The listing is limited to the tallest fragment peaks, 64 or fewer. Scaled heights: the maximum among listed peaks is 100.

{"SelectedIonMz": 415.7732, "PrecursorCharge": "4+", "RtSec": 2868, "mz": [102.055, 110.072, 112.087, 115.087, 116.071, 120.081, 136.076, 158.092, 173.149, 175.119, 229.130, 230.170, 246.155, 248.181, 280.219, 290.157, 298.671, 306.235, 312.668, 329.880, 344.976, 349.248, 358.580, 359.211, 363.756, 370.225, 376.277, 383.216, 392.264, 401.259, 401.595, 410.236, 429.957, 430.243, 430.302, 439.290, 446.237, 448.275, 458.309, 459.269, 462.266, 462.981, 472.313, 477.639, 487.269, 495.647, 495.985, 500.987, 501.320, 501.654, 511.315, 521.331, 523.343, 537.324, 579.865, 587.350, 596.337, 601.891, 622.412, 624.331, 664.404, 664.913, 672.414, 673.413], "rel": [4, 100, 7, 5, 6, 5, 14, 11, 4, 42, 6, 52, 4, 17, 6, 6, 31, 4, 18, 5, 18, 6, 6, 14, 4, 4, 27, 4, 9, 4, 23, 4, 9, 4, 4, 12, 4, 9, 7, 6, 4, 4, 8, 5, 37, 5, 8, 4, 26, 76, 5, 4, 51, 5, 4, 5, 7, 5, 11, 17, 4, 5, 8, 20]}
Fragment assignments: 175.12 y1, 246.16 y2, 458.31 y4, 587.35 y5, 537.32 y7 2+, 358.58 b3 3+, 601.89 b4 2+, 401.60 b4 3+, 439.29 b5 3+, 472.31 b6 3+, 495.99 b7 3+, 158.09 y1-NH3, 229.13 y2-NH3, 102.06 imm. E, 112.09 imm. R-NH3, 230.17 cleaved tag
Plausible peptides: {"(+229.16)-K(+229.16)K(+229.16)EELVAR": "98%"}
Calculated mass: 1659.0652 Da
Share of listed intensity explained: 24%
Precursor neutral mass: 1659.064 Da

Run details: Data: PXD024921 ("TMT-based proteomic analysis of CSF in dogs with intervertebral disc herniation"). Organism(s): Canis lupus familiaris. Sample conditions: material: cerebrospinal fluid; multiplexed groups: intervertebral disc herniation and healthy control, with pooled internal standard. The peptides come from proteins digested with trypsin. These spectra were measured on Q Exactive Plus.